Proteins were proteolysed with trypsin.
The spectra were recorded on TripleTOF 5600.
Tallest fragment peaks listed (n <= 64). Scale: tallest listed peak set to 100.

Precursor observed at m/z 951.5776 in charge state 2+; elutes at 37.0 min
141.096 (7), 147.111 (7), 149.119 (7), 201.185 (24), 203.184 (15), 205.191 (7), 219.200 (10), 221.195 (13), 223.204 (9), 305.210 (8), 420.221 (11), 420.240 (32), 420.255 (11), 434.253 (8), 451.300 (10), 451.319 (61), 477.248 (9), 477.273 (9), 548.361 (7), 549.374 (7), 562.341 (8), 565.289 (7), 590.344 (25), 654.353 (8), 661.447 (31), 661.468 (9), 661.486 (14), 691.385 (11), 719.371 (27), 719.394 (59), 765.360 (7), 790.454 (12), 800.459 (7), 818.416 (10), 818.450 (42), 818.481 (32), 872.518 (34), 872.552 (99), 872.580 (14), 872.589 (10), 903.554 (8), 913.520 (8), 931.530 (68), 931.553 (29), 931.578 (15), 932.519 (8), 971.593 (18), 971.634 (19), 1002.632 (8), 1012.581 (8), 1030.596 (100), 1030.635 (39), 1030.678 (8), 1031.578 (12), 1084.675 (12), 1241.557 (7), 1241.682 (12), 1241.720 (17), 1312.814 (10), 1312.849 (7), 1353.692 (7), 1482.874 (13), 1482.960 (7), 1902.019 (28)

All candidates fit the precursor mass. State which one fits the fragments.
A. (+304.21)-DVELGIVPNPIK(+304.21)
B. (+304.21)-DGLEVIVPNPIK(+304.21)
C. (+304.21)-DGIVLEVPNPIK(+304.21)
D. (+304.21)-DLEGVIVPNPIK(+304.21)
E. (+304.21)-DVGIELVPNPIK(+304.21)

Candidate B: (+304.21)-DGLEVIVPNPIK(+304.21).

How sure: 0.99
Peak labels:
451.319  y1
661.447  y3
872.552  y5
971.634  y6
1312.814  y9
420.240  b1
590.344  b3
719.394  b4
818.450  b5
931.530  b6
1030.596  b7
1241.720  b9
800.459  b5-H2O
913.520  b6-H2O
1012.581  b7-H2O
562.341  a3
305.210  tag ion